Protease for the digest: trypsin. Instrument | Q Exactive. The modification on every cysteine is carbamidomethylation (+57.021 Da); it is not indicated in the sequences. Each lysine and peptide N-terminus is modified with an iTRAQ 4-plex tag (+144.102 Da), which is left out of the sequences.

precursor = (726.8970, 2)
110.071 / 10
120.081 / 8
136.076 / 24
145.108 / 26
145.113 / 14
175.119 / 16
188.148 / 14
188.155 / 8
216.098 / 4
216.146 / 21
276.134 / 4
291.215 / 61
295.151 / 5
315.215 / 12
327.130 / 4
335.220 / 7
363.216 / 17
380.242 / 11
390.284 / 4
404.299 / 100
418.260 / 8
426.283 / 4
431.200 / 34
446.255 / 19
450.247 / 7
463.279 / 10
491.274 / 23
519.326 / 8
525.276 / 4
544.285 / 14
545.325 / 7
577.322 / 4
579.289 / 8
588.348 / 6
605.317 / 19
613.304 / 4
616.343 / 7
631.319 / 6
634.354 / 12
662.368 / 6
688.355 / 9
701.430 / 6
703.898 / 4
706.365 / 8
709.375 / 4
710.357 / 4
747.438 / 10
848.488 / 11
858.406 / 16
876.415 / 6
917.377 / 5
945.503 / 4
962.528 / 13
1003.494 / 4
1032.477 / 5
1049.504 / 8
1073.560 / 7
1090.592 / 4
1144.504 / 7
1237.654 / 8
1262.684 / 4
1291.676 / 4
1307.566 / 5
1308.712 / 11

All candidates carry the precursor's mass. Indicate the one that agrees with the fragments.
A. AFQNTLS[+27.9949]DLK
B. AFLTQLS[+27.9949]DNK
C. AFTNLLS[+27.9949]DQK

AFQNTLS[+27.9949]DLK, labeled A. A count of matched b and y ions gives 15 for A, 5 for B and 5 for C.

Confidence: 90%
What each peak is: 291.215 is y1, 404.299 is y2, 519.326 is y3, 634.354 is y4, 747.438 is y5, 848.488 is y6, 962.528 is y7, 1090.592 is y8, 1237.654 is y9, 216.146 is b1, 363.216 is b2, 491.274 is b3, 605.317 is b4, 706.365 is b5, 1049.504 is b8, 616.343 is y4-H2O, 945.503 is y7-NH3, 1073.560 is y8-NH3, 688.355 is b5-H2O, 1032.477 is b8-NH3, 335.220 is a2, 463.279 is a3, 577.322 is a4, 216.098 is int NT, 276.134 is int FQ, 120.081 is F immonium, 145.108 is tag ion